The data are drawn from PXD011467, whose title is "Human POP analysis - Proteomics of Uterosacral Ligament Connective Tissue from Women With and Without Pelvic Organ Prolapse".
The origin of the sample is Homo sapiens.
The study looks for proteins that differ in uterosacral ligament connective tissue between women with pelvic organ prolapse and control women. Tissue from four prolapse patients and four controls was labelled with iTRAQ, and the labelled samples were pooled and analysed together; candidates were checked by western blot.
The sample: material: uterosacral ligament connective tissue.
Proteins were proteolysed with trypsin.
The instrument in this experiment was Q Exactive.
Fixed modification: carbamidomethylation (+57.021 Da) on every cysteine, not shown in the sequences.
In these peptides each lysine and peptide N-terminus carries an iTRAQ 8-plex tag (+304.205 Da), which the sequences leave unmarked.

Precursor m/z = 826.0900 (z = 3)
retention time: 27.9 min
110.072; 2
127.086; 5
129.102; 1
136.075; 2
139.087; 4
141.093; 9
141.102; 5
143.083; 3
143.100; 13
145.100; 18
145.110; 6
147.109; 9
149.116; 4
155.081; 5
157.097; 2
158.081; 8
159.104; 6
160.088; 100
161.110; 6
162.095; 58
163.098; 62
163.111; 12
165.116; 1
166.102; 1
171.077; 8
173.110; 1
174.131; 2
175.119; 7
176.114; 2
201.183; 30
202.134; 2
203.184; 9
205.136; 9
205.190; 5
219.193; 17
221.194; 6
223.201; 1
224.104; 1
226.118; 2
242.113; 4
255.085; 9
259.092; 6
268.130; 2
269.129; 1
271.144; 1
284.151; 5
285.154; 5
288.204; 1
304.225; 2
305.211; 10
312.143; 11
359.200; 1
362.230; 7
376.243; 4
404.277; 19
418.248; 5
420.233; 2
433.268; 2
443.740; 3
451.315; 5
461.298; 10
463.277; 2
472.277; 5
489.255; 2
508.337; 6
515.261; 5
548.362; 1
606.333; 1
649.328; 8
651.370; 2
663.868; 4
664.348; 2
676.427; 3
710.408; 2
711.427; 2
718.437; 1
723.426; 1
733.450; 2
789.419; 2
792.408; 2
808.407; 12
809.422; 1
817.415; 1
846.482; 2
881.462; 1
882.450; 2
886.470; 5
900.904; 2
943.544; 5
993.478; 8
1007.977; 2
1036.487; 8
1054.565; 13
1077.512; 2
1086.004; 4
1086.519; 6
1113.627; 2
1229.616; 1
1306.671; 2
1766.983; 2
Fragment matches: 175.119 y1 +R; 789.419 y8; 886.470 y9 +P; 443.740 y9²⁺; 1054.565 y11 +PA; 376.243 b1 +A; 463.277 b2 +S; 664.348 b5 +SGG; 792.408 b6 +Q; 993.478 b8 +SN; 305.211 tag ion
Peptide matches:
1. ASSGGQSNPGSSTPAPGAAQLSSR (prob. 0.90)
Modified residues: only the fixed ones; Formula: C93[13C]7H166N33[15N]O39; Calculated mass: 2475.2257 Da; Mass error: +9.1 ppm; Intensity explained: 8%; Cleavages seen: 9 of 23; Protein match: Nostrin (NOSTRIN, Q8IVI9); Protein positions: 418-441; Taxon: Homo sapiens